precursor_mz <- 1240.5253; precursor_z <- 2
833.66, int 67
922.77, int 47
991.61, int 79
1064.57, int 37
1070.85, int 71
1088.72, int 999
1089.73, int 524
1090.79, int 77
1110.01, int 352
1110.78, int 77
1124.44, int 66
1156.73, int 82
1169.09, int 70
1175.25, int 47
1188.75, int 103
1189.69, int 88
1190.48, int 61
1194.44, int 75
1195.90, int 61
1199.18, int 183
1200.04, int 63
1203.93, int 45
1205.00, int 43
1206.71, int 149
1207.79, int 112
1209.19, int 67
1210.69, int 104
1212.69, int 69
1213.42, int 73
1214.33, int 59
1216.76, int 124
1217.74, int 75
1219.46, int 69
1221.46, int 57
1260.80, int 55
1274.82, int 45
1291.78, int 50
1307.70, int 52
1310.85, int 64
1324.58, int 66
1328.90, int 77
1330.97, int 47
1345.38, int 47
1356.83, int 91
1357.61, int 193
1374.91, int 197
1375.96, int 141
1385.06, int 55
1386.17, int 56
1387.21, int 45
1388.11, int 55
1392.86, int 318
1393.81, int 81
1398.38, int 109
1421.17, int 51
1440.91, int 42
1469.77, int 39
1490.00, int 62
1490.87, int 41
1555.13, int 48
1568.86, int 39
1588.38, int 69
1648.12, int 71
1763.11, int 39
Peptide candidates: {"M(ox)DPETGADSASQSVPGTEDDDIAR": "good"}
Precursor mass error: +2.7 ppm | Protein: UBX domain-containing protein (SELMODRAFT_268911, D8SN42) | Species: Selaginella moellendorffii | Residues the ladder does not order: M1-A7, D8-Q12, S13-V14, P15-T17, E18-R24
Matched peaks:
833.66: y7
1088.72: y10
1274.82: y12
1763.11: y17
1206.71: b12
1392.86: b14
1188.75: b12-H2O
1089.73: y10 iso1
1189.69: b12-H2O iso1
1207.79: b12 iso1
1393.81: b14 iso1

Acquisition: Sample origin: Selaginella moellendorffii. enzyme=trypsin. Instrument for these spectra: Orbitrap Fusion Lumos. Low-resolution MS/MS; allow 0.5 m/z on fragment masses.